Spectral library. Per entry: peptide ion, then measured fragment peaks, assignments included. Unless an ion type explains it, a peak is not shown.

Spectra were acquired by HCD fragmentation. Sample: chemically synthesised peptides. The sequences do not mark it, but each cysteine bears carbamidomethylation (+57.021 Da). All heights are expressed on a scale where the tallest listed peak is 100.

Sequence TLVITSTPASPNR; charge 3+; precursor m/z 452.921
mass 175.119 h 8.2 ion y1+
mass 185.092 h 3.3 ion internal-SP
mass 185.165 h 43.0 ion internal-LV-CO
mass 187.144 h 100.0 ion a2+
mass 213.159 h 19.2 ion internal-LV
mass 215.139 h 18.8 ion b2+
mass 314.207 h 4.1 ion b3+
mass 321.173 h 4.3 ion y6++
mass 362.691 h 7.0 ion y7-H2O++
mass 369.188 h 9.3 ion y3-NH3+
mass 386.214 h 10.9 ion y3+
mass 456.220 h 2.7 ion y4-NH3+
mass 473.246 h 14.9 ion y4+
mass 544.283 h 11.8 ion y5+
mass 641.333 h 7.6 ion y6+
Match confidence: very high, 99%